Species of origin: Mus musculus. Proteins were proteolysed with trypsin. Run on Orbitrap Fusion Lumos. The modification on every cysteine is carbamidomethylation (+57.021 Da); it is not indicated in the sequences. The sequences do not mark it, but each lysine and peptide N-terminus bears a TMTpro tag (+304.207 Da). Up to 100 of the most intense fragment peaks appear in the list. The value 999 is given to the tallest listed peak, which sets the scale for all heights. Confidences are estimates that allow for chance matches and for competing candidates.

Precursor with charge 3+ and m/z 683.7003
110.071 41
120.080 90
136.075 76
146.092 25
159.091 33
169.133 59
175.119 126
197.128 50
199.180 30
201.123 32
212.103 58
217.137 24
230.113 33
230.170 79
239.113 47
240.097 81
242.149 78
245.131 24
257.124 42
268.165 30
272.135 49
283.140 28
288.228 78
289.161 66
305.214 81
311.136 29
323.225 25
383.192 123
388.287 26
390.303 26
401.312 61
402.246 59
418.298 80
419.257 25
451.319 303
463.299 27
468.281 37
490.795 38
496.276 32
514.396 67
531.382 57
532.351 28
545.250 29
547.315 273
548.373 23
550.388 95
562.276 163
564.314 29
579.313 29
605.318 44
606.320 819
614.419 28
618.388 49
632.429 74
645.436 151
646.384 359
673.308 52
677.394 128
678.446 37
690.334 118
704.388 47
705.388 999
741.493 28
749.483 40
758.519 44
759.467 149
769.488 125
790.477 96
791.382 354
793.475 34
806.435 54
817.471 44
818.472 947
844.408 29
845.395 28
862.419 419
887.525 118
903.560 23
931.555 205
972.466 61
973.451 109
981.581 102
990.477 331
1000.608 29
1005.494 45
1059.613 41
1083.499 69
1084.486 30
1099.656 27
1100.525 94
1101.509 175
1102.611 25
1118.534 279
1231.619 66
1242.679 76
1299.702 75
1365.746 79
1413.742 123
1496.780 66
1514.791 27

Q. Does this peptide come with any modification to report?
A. No modification to report.

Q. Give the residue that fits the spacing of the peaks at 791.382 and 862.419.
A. Observed 71.037, residue mass 71.037, matched to alanine (A).

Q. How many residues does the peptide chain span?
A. Number of residues: 14.

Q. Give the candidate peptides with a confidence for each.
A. {"WDVLIQQATQCLNR": "99%"}

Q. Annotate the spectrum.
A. 705.388 is b3, 818.472 is b4, 606.320 is b2, 862.419 is y7, 791.382 is y6, 990.477 is y8, 1118.534 is y9, 931.555 is b5, 1101.509 is y9-NH3, 562.276 is y4, 677.394 is a3, 175.119 is y1, 690.334 is y5, 973.451 is y8-NH3, 790.477 is a4, 1100.525 is y9-H2O, 305.214 is cleaved tag, 242.149 is internal-IQ, 1231.619 is y10, 289.161 is y2, 972.466 is y8-H2O, 402.246 is y3, 212.103 is internal-TQ-H2O, 673.308 is y5-NH3, 272.135 is y2-NH3, 257.124 is internal-QQ, 1059.613 is b6, 230.113 is internal-TQ, 159.091 is immonium W, 844.408 is y7-H2O, 545.250 is y4-NH3, 845.395 is y7-NH3, 463.299 is a1, 903.560 is a5

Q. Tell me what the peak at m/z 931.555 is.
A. The peak at m/z 931.555 comes from b5, that is, the first 5 residues (WDVLI), charge 1+.